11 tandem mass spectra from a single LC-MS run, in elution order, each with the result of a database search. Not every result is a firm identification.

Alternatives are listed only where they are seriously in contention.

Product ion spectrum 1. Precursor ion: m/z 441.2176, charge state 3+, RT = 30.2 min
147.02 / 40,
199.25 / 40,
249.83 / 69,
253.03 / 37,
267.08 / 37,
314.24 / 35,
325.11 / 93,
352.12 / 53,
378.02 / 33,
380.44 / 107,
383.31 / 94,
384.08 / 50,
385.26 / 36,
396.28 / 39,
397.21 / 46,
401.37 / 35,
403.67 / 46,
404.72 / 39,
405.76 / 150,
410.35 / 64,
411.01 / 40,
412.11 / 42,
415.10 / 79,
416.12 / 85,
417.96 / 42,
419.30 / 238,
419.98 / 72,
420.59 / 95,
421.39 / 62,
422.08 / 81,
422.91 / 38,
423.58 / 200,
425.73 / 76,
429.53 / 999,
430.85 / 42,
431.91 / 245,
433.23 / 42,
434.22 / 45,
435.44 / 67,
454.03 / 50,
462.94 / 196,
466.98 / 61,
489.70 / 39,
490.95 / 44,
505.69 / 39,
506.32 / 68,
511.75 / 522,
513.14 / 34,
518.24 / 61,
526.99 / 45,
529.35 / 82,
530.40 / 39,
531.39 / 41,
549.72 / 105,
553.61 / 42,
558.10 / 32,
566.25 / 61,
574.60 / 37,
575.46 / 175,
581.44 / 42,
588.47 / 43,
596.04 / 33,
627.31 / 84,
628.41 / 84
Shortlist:
- GDN(-nh3)QSPIELHTK, probability 0.45
- GDNQ(-nh3)SPIELHTK, probability 0.25
These differ only in where the modification sits.
Assignments (best match):
147.02,y1 +K
627.31,y5
419.30,y7(2+) +PI
462.94,y8(2+) +S
575.46,y10(2+) +N(-nh3)Q

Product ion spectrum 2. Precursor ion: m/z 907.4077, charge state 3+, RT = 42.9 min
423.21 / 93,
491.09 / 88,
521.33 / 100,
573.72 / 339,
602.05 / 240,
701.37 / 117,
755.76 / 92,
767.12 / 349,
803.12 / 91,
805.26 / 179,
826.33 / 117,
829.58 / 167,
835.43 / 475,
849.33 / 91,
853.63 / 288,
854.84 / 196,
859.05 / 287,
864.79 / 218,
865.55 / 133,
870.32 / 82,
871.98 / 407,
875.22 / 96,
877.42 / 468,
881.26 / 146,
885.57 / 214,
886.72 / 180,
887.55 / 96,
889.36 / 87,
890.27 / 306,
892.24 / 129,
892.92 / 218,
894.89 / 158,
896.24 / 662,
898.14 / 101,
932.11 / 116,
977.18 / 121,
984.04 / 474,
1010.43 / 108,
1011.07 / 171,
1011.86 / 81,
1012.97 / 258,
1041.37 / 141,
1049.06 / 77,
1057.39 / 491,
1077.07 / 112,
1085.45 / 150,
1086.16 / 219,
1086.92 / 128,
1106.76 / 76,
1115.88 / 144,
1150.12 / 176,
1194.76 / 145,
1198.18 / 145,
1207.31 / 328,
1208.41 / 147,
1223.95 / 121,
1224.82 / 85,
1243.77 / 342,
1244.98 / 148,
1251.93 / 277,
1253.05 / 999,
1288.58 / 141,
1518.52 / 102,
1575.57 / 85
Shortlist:
- C(cam)FDKFC(cam)ANTC(cam)VDC(cam)RK(cam)PISADAK, probability 0.40
- C(cam)FDKFC(cam)ANTC(cam)VD(cam)C(cam)RKPISADAK, probability 0.25
These differ only in where the modification sits.
Assignments (best match):
491.09,y5
701.37,y7 +PI
602.05,y10(2+) +C(cam)RK(cam)
896.24,y15(2+)
932.11,y16(2+) +A
1085.45,y18(2+) +FC(cam)
1207.31,y20(2+) +DK
805.26,y20(3+)
423.21,b3 +C(cam)FD
1518.52,b12
1010.43,b15(2+) +C(cam)RK(cam)
1115.88,b17(2+) +PI
1194.76,b19(2+) +SA
1251.93,b20(2+) +D
835.43,b20(3+)
859.05,b21(3+) +A
1198.18,y20-H2O(2+)
1106.76,b17-H2O(2+)

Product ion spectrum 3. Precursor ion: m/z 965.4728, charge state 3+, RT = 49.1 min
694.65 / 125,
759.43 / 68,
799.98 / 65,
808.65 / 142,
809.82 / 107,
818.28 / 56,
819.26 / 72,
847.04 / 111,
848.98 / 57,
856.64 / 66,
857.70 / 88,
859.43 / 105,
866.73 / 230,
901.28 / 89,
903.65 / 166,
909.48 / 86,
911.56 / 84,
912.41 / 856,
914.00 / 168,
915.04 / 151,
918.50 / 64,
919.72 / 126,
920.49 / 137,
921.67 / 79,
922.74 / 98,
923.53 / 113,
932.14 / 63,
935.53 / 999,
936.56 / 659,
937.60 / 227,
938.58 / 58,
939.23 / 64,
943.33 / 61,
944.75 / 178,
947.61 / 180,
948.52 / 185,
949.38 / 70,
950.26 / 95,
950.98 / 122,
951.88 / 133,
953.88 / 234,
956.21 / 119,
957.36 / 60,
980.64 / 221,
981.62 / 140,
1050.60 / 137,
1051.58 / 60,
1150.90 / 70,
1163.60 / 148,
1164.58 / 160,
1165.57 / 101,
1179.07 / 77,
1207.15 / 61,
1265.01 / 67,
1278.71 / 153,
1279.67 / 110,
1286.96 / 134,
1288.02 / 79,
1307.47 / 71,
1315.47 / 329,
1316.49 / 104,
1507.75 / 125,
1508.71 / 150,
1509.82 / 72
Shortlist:
- HKTDLNH(cam)ENLKGGDDLDPNYVLSSR, probability 0.15
- HKTDLNHENLK(cam)GGDDLDPNYVLSSR, probability 0.05
- HKTDLNHE(cam)NLKGGDDLDPNYVLSSR, probability 0.05
These differ only in where the modification sits.
Assignments (best match):
935.53,y8
1050.60,y9 +D
1163.60,y10 +L
1278.71,y11 +D
1507.75,y14 +GGD
932.14,y17(2+) +NLK
1150.90,y20(2+) +NH(cam)E
1207.15,y21(2+) +L
1315.47,y23(2+) +TD
903.65,b7
694.65,b11(2+)
980.64,b17(2+)
918.50,y8-NH3
799.98,b14-H2O(2+)
857.70,b15-H2O(2+)
866.73,b15(2+) or y16-NH3(2+)
914.00,b16-H2O(2+) or y24-H2O(3+)
936.56,y8 M+1
1051.58,y9 M+1
1279.67,y11 M+1

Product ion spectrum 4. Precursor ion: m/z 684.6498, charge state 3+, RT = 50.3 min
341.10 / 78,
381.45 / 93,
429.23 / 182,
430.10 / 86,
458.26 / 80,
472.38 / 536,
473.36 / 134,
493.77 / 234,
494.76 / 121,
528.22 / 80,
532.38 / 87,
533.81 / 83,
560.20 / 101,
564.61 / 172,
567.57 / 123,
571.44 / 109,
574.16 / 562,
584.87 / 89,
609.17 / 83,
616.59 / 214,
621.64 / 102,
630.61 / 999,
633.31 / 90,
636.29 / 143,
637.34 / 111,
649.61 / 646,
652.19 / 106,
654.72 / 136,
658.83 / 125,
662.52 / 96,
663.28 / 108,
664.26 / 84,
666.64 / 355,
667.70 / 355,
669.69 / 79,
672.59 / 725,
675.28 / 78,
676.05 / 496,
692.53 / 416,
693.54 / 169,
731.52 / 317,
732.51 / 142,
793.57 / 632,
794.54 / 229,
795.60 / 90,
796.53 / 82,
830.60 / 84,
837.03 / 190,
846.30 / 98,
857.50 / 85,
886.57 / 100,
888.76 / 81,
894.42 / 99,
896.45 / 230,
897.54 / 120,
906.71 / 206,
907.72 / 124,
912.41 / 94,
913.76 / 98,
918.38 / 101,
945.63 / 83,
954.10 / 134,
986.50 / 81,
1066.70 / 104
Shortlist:
- KHNN(deam)C(cam)MAEC(cam)LTPTIYAK, probability 0.55
- KHN(deam)NC(cam)MAEC(cam)LTPTIYAK, probability 0.40
These differ only in where the modification sits.
Assignments (best match):
381.45,y3 +YAK
692.53,y6 +PTI
793.57,y7 +T
906.71,y8 +L
1066.70,y9 +C(cam)
533.81,y9(2+)
857.50,b7
429.23,b7(2+)
986.50,b8 +E
493.77,b8(2+)
574.16,b9(2+) +C(cam)
630.61,b10(2+) +L
675.28,y6-NH3
693.54,y6 M+1
794.54,y7 M+1
907.72,y8 M+1

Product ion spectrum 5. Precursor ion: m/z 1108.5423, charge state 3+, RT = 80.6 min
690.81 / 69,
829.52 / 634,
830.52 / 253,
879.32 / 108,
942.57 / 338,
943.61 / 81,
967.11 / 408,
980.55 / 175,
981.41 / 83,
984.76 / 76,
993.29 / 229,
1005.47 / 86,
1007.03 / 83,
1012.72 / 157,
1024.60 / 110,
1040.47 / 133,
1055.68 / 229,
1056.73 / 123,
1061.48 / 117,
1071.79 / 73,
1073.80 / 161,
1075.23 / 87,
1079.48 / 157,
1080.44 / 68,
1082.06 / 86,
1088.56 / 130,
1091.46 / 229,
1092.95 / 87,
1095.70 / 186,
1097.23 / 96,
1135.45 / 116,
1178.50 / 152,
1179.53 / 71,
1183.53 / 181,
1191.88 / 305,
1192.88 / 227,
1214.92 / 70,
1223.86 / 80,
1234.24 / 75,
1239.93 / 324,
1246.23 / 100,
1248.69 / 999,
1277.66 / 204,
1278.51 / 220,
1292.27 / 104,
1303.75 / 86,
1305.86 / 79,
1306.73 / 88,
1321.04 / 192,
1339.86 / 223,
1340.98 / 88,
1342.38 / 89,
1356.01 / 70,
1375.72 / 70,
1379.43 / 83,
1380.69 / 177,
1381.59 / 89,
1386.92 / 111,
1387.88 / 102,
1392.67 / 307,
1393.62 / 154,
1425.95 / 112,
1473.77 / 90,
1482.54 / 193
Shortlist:
- C(cam)QGGN(-nh3)NAGHTVVVDGKEYDFHLLPSGIINTK, probability 0.15
- C(cam)QGGNN(-nh3)AGHTVVVDGKEYDFHLLPSGIINTK, probability 0.15
- C(cam)Q(-nh3)GGNNAGHTVVVDGKEYDFHLLPSGIINTK, probability 0.10
These differ only in where the modification sits.
Assignments (best match):
829.52,y8
942.57,y9 +L
1055.68,y10 +L
1339.86,y12 +FH
1073.80,y19(2+)
1356.01,y25(2+)
879.32,b9
980.55,b10 +T
1079.48,b11 +V
1178.50,b12 +V
1277.66,b13 +V
1392.67,b14 +D
993.29,b19(2+)
1191.88,b22(2+) +FHL
1061.48,b11-H2O
1375.72,b14-NH3
830.52,y8 M+1
943.61,y9 M+1
981.41,b10 M+1
1056.73,y10 M+1
1080.44,b11 M+1
1179.53,b12 M+1
1340.98,y12 M+1
1393.62,b14 M+1

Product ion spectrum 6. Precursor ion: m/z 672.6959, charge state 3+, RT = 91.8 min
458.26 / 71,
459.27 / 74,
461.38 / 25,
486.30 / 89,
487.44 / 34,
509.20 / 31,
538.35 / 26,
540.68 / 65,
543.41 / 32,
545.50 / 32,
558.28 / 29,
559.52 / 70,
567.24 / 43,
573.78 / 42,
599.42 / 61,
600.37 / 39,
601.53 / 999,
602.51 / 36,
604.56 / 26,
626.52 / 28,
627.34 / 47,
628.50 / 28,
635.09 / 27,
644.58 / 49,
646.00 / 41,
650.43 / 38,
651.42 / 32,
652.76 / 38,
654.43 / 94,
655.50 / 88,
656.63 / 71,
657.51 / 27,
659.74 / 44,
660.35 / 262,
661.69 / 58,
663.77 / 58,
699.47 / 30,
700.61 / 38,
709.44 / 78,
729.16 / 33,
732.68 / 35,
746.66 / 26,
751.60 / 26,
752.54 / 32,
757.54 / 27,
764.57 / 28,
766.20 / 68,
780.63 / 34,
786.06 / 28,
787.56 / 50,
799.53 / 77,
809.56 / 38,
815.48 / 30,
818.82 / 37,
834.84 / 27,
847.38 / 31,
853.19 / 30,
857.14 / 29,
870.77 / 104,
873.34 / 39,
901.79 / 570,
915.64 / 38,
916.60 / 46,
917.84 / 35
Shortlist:
- ITPFEEKM(cam)IAEAIPELK, probability 0.25
- ITPFEEK(cam)MIAEAIPELK, probability 0.20
These differ only in where the modification sits.
Assignments (best match):
486.30,y4
599.42,y5 +I
799.53,y7 +EA
901.79,y15(2+)
601.53,y15(3+)
459.27,b4
487.44,y4 M+1

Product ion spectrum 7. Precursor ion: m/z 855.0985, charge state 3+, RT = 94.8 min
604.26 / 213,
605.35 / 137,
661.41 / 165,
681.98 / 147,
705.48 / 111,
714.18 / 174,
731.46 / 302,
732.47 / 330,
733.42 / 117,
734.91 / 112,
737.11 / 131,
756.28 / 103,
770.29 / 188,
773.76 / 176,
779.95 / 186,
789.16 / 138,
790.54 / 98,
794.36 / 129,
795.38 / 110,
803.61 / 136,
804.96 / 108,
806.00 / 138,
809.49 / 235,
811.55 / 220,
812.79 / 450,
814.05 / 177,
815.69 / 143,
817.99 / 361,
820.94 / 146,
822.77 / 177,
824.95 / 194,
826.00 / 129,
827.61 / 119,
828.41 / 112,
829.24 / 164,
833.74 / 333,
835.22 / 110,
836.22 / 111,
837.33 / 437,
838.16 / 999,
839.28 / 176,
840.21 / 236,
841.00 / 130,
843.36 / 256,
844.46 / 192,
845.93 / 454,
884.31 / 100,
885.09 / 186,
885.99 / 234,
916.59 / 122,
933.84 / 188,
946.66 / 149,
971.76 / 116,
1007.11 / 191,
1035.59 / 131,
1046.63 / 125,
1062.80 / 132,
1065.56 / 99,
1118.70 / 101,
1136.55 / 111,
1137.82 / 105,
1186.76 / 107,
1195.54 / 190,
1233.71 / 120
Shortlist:
- LNEH(cam)FLNTTDFLDTIKSNLDR, probability 0.25
- (cam)-LNEHFLNTTDFLDTIKSNLDR, probability 0.20
- LNE(cam)HFLNTTDFLDTIKSNLDR, probability 0.15
These differ only in where the modification sits.
Assignments (best match):
604.26,y5
732.47,y6 +K
946.66,y8 +TI
661.41,y11(2+) +FLD
933.84,y16(2+)
1007.11,y17(2+) +F
811.55,b6
809.49,b13(2+)
916.59,b15(2+) +TI
1137.82,b19(2+)
733.42,y6 M+1

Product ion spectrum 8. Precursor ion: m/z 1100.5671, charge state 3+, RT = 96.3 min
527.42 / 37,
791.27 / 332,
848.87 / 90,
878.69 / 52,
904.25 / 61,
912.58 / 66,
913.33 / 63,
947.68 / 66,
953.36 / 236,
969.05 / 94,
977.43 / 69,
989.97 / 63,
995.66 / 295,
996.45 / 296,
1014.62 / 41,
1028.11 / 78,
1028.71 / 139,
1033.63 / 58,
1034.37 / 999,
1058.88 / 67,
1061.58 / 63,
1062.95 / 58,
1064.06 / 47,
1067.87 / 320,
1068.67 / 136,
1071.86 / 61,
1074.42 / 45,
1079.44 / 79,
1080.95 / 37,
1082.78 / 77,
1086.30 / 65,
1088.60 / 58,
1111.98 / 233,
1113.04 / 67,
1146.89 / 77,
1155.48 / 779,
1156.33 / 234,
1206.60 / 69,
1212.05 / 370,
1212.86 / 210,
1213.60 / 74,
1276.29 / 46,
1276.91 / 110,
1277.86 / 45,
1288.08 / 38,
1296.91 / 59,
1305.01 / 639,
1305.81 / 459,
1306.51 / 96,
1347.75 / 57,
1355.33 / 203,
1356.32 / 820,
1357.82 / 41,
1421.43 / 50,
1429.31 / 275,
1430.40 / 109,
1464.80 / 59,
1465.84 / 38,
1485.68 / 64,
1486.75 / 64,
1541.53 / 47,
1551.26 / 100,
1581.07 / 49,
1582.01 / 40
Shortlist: unassigned

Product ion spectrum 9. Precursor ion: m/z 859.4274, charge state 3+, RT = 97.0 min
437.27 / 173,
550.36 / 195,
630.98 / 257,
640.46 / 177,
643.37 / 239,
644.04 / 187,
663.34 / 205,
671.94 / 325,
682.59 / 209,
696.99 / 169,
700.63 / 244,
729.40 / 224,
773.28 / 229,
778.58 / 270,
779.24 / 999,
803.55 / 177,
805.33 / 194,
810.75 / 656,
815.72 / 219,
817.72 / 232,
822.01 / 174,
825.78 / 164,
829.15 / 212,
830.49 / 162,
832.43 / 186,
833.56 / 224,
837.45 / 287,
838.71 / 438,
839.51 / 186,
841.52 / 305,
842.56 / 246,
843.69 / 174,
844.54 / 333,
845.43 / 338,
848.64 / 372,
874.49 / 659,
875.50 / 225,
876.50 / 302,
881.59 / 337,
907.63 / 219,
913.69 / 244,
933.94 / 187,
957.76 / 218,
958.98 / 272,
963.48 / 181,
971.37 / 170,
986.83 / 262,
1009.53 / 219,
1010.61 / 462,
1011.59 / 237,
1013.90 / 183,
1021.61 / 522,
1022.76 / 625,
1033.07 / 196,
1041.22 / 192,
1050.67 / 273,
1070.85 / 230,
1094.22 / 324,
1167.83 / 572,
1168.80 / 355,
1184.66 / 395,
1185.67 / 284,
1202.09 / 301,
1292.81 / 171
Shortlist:
- IEFSKEQQEDFK(cam)EAFLLFDR, probability 0.20
- IEFSKEQQED(cam)FKEAFLLFDR, probability 0.20
- IEFSKE(cam)QQEDFKEAFLLFDR, probability 0.10
- IEFSK(cam)EQQEDFKEAFLLFDR, probability 0.10
These differ only in where the modification sits.
Assignments (best match):
437.27,y3 +FDR
550.36,y4 +L
663.34,y5 +L
810.75,y6 +F
881.59,y7 +A
1010.61,y8 +E
671.94,y10(2+) +FK(cam)
729.40,y11(2+) +D
986.83,y15(2+)
1050.67,y16(2+) +K
1094.22,y17(2+) +S
1167.83,y18(2+) +F
822.01,y19(3+) +E
848.64,b13(2+)
957.76,b15(2+) +AF
1070.85,b17(2+) +LL
844.54,b7-H2O
682.59,b11-H2O(2+)
1011.59,y8 M+1

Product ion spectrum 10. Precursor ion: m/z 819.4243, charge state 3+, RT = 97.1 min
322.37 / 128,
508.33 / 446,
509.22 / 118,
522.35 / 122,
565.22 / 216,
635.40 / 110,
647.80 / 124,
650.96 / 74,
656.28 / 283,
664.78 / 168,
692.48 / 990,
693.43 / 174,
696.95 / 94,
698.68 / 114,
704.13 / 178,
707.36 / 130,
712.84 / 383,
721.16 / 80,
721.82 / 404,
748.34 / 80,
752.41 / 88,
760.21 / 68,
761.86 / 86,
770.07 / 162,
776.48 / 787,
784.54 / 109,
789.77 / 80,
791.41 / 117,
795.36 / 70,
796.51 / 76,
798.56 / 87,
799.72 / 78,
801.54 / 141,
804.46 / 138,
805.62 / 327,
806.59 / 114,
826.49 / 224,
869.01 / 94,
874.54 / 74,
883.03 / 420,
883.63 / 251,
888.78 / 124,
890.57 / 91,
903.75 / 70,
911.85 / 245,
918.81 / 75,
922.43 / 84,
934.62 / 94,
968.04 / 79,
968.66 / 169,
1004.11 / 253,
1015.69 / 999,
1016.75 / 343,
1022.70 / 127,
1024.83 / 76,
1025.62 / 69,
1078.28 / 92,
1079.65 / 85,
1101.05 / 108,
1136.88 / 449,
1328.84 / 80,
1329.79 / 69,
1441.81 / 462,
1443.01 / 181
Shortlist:
- IANDNSLNH(cam)EYLPILGLAEFR, probability 0.30
- IANDNSLNHE(cam)YLPILGLAEFR, probability 0.20
- IAND(cam)NSLNHEYLPILGLAEFR, probability 0.20
These differ only in where the modification sits.
Assignments (best match):
322.37,y2 +FR
522.35,y4 +AE
635.40,y5 +L
692.48,y6 +G
805.62,y7 +L
918.81,y8 +I
1015.69,y9 +P
508.33,y9(2+)
565.22,y10(2+) +L
1079.65,y18(2+)
1136.88,y19(2+) +N
1328.84,b11
664.78,b11(2+)
1441.81,b12 +L
721.82,b12(2+)
770.07,b13(2+) +P
826.49,b14(2+) +I
883.03,b15(2+) +L
911.85,b16(2+) +G
968.04,b17(2+) +L
693.43,y6 M+1
806.59,y7 M+1
1016.75,y9 M+1
1329.79,b11 M+1

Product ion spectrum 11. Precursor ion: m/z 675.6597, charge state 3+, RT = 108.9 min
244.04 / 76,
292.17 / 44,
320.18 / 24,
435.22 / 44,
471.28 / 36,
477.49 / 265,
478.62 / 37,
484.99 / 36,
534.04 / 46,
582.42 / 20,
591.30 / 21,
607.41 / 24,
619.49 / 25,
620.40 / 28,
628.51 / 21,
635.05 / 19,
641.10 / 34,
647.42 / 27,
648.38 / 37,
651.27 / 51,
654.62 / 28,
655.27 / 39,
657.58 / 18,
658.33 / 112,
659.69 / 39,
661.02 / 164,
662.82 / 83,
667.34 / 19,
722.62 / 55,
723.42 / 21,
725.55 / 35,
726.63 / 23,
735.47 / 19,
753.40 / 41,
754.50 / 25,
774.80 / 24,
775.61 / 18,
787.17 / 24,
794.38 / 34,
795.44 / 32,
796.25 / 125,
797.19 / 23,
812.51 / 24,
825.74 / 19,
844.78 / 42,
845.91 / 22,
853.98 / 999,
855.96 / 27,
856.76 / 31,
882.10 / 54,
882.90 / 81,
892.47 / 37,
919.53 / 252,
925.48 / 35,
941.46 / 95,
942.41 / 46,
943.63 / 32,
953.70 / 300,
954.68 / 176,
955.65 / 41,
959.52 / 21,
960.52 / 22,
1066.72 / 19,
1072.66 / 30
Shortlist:
- (cam)-MMDFETFLPMLQHISK, probability 0.45
- MMD(cam)FETFLPMLQHISK, probability 0.15
- MM(cam)DFETFLPMLQHISK, probability 0.10
- M(cam)MDFETFLPMLQHISK, probability 0.05
These differ only in where the modification sits.
Assignments (best match):
725.55,y6
953.70,y8 +PM
477.49,y8(2+)
1066.72,y9 +L
534.04,y9(2+)
658.33,y11(2+) +TF
722.62,y12(2+) +E
796.25,y13(2+) +F
320.18,b2 +(cam)-MM
435.22,b3 +D
959.52,b7
794.38,b6-H2O
941.46,b7-H2O
942.41,b7-H2O M+1
954.68,y8 M+1

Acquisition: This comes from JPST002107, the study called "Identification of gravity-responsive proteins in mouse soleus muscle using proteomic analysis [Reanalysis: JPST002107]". Organism: Mus musculus. Sample details: strain: C57BL/6J; material: soleus muscle; treatment: hypergravity. The protease here was trypsin. Spectrometer: LTQ Orbitrap Elite. The fragment scans are low resolution (about ±0.5 m/z).